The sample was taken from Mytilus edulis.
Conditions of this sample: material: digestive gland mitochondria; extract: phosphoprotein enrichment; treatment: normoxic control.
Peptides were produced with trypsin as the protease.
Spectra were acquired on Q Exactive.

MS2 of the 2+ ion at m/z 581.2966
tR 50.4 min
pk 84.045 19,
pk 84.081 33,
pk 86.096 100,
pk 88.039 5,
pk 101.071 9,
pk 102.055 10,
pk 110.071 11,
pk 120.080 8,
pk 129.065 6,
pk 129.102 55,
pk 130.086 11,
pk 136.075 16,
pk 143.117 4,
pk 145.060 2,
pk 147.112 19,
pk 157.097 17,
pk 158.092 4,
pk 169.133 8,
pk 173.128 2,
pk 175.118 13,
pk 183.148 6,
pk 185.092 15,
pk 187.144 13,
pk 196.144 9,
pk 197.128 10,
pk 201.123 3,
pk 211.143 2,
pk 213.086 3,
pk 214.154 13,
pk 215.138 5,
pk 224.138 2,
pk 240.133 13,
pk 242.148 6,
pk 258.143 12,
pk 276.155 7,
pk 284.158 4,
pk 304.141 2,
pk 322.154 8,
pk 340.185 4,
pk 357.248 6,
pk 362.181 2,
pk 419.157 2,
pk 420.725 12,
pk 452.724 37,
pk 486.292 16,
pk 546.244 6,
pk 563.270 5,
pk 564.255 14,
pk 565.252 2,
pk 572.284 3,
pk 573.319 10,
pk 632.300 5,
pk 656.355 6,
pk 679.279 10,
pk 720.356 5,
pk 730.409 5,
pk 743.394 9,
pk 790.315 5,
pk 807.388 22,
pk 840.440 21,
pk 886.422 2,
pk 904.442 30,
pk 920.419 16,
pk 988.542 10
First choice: SGLPSM(+15.99)SPLEK, 99%
Modified residues: oxidation on M6
Formula: C49H84N12O18S
Mass error: +3.4 ppm
Intensity explained: 61%
Bond coverage: 8 of 10
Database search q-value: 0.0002
Organism: Mytilus edulis
Assigned peaks:
pk 84.045 19 (Imm-E-H2O),
pk 84.081 33 (Imm-K-NH3),
pk 86.096 100 (Imm-L/I),
pk 88.039 5 (unassigned),
pk 101.071 9 (unassigned),
pk 102.055 10 (Imm-E),
pk 110.071 11 (unassigned),
pk 120.080 8 (unassigned),
pk 129.065 6 (unassigned),
pk 129.102 55 (y1-H2O),
pk 130.086 11 (y1-NH3),
pk 136.075 16 (unassigned),
pk 143.117 4 (unassigned),
pk 145.060 2 (b2),
pk 147.112 19 (y1),
pk 157.097 17 (unassigned),
pk 158.092 4 (unassigned),
pk 169.133 8 (unassigned),
pk 173.128 2 (unassigned),
pk 175.118 13 (unassigned),
pk 183.148 6 (unassigned),
pk 185.092 15 (unassigned),
pk 187.144 13 (unassigned),
pk 196.144 9 (unassigned),
pk 197.128 10 (unassigned),
pk 201.123 3 (unassigned),
pk 211.143 2 (unassigned),
pk 213.086 3 (unassigned),
pk 214.154 13 (unassigned),
pk 215.138 5 (unassigned),
pk 224.138 2 (unassigned),
pk 240.133 13 (b3-H2O),
pk 242.148 6 (unassigned),
pk 258.143 12 (b3),
pk 276.155 7 (y2),
pk 284.158 4 (unassigned),
pk 304.141 2 (unassigned),
pk 322.154 8 (unassigned),
pk 340.185 4 (int PLE),
pk 357.248 6 (unassigned),
pk 362.181 2 (unassigned),
pk 419.157 2 (int PSM(+15.99)S),
pk 420.725 12 (y8-CH4SO 2+),
pk 452.724 37 (y8 2+),
pk 486.292 16 (y4),
pk 546.244 6 (unassigned),
pk 563.270 5 (unassigned),
pk 564.255 14 (unassigned),
pk 565.252 2 (unassigned),
pk 572.284 3 (parent-H2O 2+),
pk 573.319 10 (y5),
pk 632.300 5 (unassigned),
pk 656.355 6 (y6-CH4SO),
pk 679.279 10 (unassigned),
pk 720.356 5 (y6),
pk 730.409 5 (unassigned),
pk 743.394 9 (y7-CH4SO),
pk 790.315 5 (unassigned),
pk 807.388 22 (y7),
pk 840.440 21 (y8-CH4SO),
pk 886.422 2 (b9),
pk 904.442 30 (y8),
pk 920.419 16 (unassigned),
pk 988.542 10 (unassigned)